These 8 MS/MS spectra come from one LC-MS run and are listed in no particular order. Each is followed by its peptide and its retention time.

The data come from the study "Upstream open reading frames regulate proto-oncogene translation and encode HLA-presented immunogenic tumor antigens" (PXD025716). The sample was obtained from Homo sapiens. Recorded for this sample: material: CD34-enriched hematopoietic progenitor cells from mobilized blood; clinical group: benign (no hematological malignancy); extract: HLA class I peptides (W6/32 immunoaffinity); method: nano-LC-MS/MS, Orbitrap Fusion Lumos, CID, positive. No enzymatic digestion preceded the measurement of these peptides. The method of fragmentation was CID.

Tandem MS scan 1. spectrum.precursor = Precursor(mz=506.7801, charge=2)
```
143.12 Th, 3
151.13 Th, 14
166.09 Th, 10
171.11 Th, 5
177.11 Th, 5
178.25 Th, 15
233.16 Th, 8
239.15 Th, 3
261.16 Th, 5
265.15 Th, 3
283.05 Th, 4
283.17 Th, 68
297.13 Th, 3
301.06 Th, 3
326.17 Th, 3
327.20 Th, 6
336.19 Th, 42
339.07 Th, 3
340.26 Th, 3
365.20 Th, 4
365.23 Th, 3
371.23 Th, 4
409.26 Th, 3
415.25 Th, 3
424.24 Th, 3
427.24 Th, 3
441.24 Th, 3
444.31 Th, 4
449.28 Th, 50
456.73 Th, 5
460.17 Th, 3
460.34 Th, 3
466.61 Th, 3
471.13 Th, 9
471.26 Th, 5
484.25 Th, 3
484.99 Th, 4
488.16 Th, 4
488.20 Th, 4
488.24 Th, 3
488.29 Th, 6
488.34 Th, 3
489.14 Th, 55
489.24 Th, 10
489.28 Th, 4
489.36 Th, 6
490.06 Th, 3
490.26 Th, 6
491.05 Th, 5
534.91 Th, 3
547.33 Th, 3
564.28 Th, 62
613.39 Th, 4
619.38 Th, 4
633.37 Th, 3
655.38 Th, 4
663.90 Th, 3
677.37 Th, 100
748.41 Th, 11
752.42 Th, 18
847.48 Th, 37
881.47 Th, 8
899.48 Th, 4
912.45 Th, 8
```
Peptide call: VYMGLLAVF
How sure: 0.99
Assignments: 143.12 int(GL-CO); 166.09 y1; 171.11 int(GL); 265.15 y2; 336.19 y3; 449.28 y4; 564.28 b5; 619.38 y6; 677.37 b6; 748.41 b7; 847.48 b8
Elution time: 102.2 minutes

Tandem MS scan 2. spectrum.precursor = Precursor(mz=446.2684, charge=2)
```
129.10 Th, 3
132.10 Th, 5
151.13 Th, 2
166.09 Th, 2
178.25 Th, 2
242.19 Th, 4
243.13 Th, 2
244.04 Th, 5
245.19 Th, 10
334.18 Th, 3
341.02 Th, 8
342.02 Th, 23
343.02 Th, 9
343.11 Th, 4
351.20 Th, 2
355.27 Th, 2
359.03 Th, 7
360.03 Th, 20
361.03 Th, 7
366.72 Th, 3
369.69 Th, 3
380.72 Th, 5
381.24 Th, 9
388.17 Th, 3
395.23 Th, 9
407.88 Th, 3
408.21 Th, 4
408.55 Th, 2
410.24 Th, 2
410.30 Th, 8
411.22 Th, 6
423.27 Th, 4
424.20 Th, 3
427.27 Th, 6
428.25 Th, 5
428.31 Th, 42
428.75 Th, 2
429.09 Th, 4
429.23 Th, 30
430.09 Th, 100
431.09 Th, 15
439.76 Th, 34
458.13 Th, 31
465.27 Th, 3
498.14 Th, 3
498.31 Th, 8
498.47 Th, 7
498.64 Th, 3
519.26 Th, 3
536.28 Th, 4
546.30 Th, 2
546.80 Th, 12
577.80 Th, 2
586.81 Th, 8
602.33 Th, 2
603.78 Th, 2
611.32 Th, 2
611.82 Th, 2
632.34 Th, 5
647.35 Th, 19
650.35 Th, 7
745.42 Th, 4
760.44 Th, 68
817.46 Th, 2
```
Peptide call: KIGQGYLI
How sure: 0.98
Assignments: 132.10 y1; 242.19 b2; 245.19 y2; 334.18 int(GYL); 380.72 b7 2+; 410.24 b4-NH3; 427.27 b4; 465.27 y4; 647.35 b6; 650.35 y6; 760.44 b7
Elution time: 45.0 minutes

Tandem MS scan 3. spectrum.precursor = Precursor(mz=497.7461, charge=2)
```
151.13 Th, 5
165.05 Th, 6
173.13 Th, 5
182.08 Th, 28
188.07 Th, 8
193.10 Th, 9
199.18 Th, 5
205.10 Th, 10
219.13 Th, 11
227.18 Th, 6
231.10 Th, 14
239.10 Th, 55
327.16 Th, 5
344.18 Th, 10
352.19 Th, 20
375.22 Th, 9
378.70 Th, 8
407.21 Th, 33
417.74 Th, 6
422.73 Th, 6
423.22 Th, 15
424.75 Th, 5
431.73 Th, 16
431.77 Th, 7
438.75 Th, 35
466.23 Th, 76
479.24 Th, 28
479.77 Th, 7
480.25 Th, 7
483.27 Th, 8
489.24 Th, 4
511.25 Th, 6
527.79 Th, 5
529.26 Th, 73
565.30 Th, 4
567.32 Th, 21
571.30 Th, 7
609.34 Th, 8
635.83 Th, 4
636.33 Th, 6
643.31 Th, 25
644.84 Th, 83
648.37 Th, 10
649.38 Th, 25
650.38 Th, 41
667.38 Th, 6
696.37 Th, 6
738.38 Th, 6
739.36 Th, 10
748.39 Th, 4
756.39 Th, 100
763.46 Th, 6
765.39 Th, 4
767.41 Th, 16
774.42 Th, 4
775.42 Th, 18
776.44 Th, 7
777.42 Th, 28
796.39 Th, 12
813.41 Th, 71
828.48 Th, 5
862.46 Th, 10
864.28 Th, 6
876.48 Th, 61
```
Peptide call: QETAVNIGY
How sure: 0.98
Assignments: 182.08 y1; 231.10 int(ET); 239.10 y2; 352.19 y3; 466.23 y4; 489.24 prec-NH3 2+; 511.25 b5-H2O; 529.26 b5; 565.30 y5; 643.31 b6; 738.38 b7-H2O; 739.36 b7-NH3; 756.39 b7; 796.39 b8-NH3; 813.41 b8
Elution time: 47.5 minutes

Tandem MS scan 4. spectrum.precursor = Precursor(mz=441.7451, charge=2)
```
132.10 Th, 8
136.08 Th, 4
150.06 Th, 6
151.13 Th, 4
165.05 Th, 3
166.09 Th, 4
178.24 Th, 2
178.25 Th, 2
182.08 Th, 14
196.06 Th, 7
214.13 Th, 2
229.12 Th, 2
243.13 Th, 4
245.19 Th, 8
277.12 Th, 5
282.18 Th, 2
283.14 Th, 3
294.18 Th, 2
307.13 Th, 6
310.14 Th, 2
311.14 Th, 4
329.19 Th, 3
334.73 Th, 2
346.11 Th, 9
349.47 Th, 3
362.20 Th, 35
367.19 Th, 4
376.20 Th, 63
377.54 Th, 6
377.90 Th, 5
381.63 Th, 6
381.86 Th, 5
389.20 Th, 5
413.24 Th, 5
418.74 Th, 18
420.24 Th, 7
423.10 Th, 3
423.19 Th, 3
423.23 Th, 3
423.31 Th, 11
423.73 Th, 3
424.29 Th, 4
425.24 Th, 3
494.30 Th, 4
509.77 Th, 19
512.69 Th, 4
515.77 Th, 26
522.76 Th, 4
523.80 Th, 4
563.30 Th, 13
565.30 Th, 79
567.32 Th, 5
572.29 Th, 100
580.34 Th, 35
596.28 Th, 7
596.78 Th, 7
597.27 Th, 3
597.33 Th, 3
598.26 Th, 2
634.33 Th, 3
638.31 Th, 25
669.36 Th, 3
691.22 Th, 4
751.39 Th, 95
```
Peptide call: GRYGGFLL
How sure: 0.85
Assignments: 132.10 y1; 136.08 imm. Y; 214.13 b2; 245.19 y2; 367.19 b7-H2O 2+; 376.20 b7 2+; 413.24 y7 2+; 638.31 b6; 669.36 y6; 751.39 b7
Elution time: 55.5 minutes

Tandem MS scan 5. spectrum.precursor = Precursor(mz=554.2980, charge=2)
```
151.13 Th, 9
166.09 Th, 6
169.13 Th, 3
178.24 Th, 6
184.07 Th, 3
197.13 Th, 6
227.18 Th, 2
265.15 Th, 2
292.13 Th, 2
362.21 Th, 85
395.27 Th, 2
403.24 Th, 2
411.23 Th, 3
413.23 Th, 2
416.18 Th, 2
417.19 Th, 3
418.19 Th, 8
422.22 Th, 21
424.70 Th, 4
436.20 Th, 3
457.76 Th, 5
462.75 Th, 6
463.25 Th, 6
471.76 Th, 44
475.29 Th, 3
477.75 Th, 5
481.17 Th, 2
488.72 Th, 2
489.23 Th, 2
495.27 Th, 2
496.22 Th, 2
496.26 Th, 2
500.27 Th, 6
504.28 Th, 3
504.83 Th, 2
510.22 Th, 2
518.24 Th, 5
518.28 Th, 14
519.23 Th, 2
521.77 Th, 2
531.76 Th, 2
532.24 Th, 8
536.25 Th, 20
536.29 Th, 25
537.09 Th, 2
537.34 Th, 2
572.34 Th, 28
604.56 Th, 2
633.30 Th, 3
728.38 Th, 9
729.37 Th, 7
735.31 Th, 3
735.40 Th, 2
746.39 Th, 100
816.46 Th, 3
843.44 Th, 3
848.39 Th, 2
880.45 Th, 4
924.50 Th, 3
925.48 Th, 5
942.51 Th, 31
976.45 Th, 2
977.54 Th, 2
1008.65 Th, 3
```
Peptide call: QYPFPLPVF
How sure: 0.99
Assignments: 166.09 y1; 169.13 int(PV-CO); 197.13 int(PV); 265.15 y2; 292.13 b2; 362.21 y3; 475.29 y4; 518.24 b4-H2O; 519.23 b4-NH3; 536.25 b4; 572.34 y5; 633.30 b5; 728.38 b6-H2O; 729.37 b6-NH3; 746.39 b6; 816.46 y7; 843.44 b7; 924.50 b8-H2O; 925.48 b8-NH3; 942.51 b8
Elution time: 100.7 minutes

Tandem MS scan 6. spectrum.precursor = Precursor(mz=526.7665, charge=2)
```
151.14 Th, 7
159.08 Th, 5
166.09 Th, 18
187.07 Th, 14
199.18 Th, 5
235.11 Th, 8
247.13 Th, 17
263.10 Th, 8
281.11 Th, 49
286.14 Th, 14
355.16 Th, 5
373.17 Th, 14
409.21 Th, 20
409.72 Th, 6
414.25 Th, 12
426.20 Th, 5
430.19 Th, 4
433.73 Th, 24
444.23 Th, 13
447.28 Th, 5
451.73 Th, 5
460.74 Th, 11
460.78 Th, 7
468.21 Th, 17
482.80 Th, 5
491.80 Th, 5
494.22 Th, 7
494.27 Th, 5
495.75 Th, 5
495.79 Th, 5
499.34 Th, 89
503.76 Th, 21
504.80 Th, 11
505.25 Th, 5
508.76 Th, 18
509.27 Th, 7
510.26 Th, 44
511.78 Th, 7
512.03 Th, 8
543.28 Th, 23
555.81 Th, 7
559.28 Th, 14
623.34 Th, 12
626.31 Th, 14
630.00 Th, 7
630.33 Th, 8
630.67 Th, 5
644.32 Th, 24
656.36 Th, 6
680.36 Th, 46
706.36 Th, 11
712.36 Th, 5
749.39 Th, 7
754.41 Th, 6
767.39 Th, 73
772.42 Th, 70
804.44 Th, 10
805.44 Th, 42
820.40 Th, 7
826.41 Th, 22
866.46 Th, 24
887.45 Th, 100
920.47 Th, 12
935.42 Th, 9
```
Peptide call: GEVSGLTKDF
How sure: 0.99
Assignments: 159.08 a2; 166.09 y1; 187.07 b2; 263.10 y2-H2O; 281.11 y2; 286.14 b3; 355.16 b4-H2O; 373.17 b4; 409.21 y3; 430.19 b5; 433.73 y8 2+; 444.23 b9 2+; 510.26 y4; 543.28 b6; 623.34 y5; 626.31 b7-H2O; 644.32 b7; 680.36 y6; 749.39 y7-H2O; 754.41 b8-H2O; 767.39 y7; 772.42 b8; 866.46 y8; 887.45 b9
Elution time: 43.8 minutes

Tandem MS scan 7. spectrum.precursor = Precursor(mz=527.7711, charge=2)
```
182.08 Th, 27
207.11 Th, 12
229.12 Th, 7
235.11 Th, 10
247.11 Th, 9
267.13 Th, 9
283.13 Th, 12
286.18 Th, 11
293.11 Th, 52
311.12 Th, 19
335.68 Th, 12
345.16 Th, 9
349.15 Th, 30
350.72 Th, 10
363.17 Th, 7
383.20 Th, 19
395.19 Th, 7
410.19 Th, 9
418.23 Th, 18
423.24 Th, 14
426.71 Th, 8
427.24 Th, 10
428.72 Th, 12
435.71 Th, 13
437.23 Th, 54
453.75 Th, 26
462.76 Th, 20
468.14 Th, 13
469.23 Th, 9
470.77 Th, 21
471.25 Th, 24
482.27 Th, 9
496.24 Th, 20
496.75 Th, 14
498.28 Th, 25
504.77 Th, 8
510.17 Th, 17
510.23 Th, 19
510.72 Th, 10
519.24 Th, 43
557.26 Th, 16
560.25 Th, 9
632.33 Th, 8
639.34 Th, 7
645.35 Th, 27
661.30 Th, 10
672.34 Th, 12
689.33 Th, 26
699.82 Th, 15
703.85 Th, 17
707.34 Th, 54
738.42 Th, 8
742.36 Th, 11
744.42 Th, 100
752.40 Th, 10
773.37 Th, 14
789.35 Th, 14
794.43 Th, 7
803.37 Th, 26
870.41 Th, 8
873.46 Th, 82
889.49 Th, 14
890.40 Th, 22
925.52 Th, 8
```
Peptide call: GRGQVFVEY
How sure: 0.98
Assignments: 182.08 y1; 293.11 y2-H2O; 311.12 y2; 410.19 y3; 428.72 b8-NH3 2+; 437.23 b8 2+; 498.28 b5; 557.26 y4; 645.35 b6; 744.42 b7; 873.46 b8
Elution time: 39.7 minutes

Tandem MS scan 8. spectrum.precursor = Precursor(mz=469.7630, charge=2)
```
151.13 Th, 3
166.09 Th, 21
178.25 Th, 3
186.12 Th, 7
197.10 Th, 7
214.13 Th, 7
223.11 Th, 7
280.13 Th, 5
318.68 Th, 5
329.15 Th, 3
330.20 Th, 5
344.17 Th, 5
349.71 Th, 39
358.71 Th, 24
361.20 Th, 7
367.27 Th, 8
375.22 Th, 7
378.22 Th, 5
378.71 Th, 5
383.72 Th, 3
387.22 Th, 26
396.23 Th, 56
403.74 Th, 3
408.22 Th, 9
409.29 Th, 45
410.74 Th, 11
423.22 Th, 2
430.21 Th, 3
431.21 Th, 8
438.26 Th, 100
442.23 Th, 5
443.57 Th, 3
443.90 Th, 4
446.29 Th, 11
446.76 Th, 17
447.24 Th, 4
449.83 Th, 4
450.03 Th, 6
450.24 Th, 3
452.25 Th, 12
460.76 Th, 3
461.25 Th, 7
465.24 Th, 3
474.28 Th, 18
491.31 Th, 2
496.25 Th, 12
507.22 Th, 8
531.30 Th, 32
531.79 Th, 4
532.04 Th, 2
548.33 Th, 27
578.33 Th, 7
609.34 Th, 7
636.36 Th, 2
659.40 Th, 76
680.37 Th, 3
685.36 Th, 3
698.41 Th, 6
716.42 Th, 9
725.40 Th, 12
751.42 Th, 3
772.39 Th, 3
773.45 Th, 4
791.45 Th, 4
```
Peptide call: GRFLGKGGF
How sure: 0.99
Assignments: 166.09 y1; 186.12 int(GK); 197.10 b2-NH3; 214.13 b2; 223.11 y2; 280.13 y3; 330.20 b6 2+; 344.17 b3-NH3; 349.71 b7-H2O 2+; 358.71 b7 2+; 361.20 b3; 378.22 b8-H2O 2+; 378.71 b8-NH3 2+; 387.22 b8 2+; 408.22 y4; 446.29 a4; 460.76 prec-H2O 2+; 461.25 prec-NH3 2+; 465.24 y5; 474.28 b4; 531.30 b5; 578.33 y6; 659.40 b6; 698.41 b7-H2O; 716.42 b7; 725.40 y7; 773.45 b8
Elution time: 30.4 minutes